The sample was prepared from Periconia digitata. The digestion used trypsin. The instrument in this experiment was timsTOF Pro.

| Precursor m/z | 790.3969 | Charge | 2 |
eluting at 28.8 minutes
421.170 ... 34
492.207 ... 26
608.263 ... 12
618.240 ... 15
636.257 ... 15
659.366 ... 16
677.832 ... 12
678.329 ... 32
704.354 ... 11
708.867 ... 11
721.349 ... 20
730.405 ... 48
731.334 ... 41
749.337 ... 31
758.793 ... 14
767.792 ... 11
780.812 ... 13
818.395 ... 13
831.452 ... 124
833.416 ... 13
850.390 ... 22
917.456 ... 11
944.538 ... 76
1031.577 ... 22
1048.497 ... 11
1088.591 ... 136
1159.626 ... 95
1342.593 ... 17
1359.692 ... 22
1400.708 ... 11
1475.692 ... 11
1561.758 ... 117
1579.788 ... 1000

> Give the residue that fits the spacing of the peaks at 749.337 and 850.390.
The distance between the peaks is 101.053, which fits the residue mass of threonine (T), 101.048.

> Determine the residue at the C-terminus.
Lysine (K)

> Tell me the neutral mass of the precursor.
1578.779 Da; that is (m/z − 1.00728) times 2.

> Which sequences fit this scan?
YGAEAGSLTADLAGGVK (99%)

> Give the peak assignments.
659.366 = y7, 730.405 = y8, 831.452 = y9, 944.538 = y10, 1031.577 = y11, 1088.591 = y12, 1159.626 = y13, 708.867 = y16^2, 421.170 = b4, 492.207 = b5, 636.257 = b7, 749.337 = b8, 850.390 = b9, 731.334 = b8-H2O, 608.263 = a7, 721.349 = a8, 1579.788 = parent

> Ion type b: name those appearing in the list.
b4, b5, b7, b8 and b9.

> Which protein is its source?
Senescence domain-containing protein (PDIGIT_LOCUS12817, A0A9W4UPU6), residues 391 to 407.